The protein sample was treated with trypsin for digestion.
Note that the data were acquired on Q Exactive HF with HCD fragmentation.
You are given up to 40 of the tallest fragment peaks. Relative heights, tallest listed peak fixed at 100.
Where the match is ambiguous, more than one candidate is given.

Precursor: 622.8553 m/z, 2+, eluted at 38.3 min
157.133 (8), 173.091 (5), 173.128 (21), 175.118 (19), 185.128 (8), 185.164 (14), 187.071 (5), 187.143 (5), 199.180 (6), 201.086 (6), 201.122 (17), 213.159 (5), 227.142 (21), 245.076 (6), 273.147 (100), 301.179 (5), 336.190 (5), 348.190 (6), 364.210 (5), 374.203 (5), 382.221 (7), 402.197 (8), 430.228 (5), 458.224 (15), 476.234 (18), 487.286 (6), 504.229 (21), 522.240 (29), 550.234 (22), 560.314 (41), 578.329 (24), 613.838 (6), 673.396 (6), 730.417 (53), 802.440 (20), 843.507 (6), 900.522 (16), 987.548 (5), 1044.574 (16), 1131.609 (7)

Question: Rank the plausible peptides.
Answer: LSGSGIGIGIQSR (firm)

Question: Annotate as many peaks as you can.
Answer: {"173.128": "a2", "175.118": "y1", "201.122": "b2", "374.203": "a5", "402.197": "b5", "560.314": "y5", "613.838": "precursor-H2O^2", "673.396": "y6", "730.417": "y7", "843.507": "y8", "900.522": "y9", "987.548": "y10", "1044.574": "y11", "1131.609": "y12"}

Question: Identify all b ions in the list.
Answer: b2 and b5.

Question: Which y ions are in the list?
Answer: y1, y5, y6, y7, y8, y9, y10, y11 and y12.

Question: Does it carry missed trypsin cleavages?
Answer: No.